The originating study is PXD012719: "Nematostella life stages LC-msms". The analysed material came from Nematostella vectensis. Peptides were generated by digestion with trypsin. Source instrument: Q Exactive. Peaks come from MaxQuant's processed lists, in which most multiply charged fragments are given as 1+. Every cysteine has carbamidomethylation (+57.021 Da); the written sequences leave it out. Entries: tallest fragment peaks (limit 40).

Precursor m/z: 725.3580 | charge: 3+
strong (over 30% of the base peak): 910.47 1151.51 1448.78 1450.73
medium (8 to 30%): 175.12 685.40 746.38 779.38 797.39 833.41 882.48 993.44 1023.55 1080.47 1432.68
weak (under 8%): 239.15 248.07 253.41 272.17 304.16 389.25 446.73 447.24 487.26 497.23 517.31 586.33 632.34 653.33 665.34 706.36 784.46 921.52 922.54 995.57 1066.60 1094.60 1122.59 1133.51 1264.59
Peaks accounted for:
* 175.12 = y1 +R
* 389.25 = y3 +TI
* 517.31 = y4 +Q
* 632.34 = y5 +D
* 746.38 = y6 +N
* 833.41 = y7 +S
* 993.44 = y8 +C
* 497.23 = y8^2
* 1080.47 = y9 +S
* 1151.51 = y10 +A
* 1264.59 = y11 +I
* 653.33 = b6
* 797.39 = b8 +GS
* 910.47 = b9 +L
* 1023.55 = b10 +I
* 1094.60 = b11 +A
* 239.15 = b2-17
* 779.38 = b8-18
* 446.73 = b9-18^2
* 882.48 = a9
* 995.57 = a10
* 1066.60 = a11
* 248.07 = internal-SC
* 447.24 = b9-18^2 iso1
Possible peptides:
  VRPNADGSLIASCSNDQTIR (99%)
Modifications: only the fixed ones
Chemical formula: C87H148N30O33S
Calculated monoisotopic mass: 2173.0546 Da
Precursor error: -1.1 ppm
Share of listed intensity explained: 58%
Backbone bonds with an ion: 12 of 19
Species: Nematostella vectensis